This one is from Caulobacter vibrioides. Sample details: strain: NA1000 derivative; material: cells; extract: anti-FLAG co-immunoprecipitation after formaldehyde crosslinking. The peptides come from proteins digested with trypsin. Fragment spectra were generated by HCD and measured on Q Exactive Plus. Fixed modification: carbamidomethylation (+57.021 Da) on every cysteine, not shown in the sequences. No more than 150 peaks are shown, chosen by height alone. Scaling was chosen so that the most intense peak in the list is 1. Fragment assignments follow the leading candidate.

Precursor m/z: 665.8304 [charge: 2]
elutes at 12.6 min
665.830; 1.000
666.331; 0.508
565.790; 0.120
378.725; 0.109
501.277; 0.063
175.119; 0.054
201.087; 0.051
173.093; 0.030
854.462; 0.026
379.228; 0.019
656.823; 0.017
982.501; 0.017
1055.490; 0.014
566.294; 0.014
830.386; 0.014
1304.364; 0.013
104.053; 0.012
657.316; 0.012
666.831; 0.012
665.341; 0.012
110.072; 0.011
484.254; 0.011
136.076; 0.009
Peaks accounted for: 175.119 is y1, 501.277 is y4, 378.725 is y6 2+, 565.790 is y9 2+, 201.087 is b2, 830.386 is b7, 1055.490 is b9, 484.254 is y4-NH3, 982.501 is y8-NH3, 173.093 is a2, 656.823 is p-H2O 2+, 657.316 is p-NH3 2+, 665.830 is p 2+, 104.053 is immonium M, 379.228 is y6 2+ isotope, 566.294 is y9 2+ isotope, 666.331 is p 2+ isotope, 666.831 is p 2+ 2nd isotope
Shortlist:
1. AEMQDRVPQTR, 99%
Cleavages seen: 5 of 10
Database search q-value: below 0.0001
Protein match: M16 family peptidase (CCNA_02661, A0A0H3CB39)
Protein positions: 292-302
Taxon: Caulobacter vibrioides
Measured neutral mass: 1329.646 Da
Residues the ladder does not order: A1-E2, M3-D5, R6-V7, P8-Q9